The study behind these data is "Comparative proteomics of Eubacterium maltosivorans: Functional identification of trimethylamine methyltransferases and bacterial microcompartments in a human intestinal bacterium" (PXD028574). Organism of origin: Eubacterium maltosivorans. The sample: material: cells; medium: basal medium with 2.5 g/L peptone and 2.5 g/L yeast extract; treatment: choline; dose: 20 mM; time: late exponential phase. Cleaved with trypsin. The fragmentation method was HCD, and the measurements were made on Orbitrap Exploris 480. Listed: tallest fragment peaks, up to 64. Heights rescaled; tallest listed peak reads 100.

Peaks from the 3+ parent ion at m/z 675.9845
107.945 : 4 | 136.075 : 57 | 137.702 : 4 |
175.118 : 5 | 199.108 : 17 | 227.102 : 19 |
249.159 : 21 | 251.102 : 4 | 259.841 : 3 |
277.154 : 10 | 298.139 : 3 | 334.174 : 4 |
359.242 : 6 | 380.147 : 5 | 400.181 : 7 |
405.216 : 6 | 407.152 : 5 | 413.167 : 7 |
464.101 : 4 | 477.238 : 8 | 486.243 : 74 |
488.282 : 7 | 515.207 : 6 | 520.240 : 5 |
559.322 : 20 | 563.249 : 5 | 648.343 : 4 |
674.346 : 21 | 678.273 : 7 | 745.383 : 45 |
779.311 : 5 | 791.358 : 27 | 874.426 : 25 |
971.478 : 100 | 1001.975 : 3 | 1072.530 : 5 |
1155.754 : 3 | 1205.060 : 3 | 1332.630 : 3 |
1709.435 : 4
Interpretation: IYGADGVDYTPEADAEIAR
Match confidence: almost certain
Modifications: none
Elemental formula: C88H132N22O33
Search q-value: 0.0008
Taxon: Eubacterium maltosivorans
Stretches of unproven order: I1-Y2, G6-D8, I17-A18
Peaks accounted for: 175.118 y1, 359.242 y3, 488.282 y4, 559.322 y5, 674.346 y6, 745.383 y7, 874.426 y8, 971.478 y9, 486.243 y9^2, 1072.530 y10, 277.154 b2, 334.174 b3, 405.216 b4, 520.240 b5, 791.358 b8, 477.238 y9-H2O^2, 249.159 a2, 199.108 internal TP, 227.102 internal PE, 298.139 internal PEA, 380.147 internal DYT, 407.152 internal YGAD, 413.167 internal PEAD, 136.075 Y immonium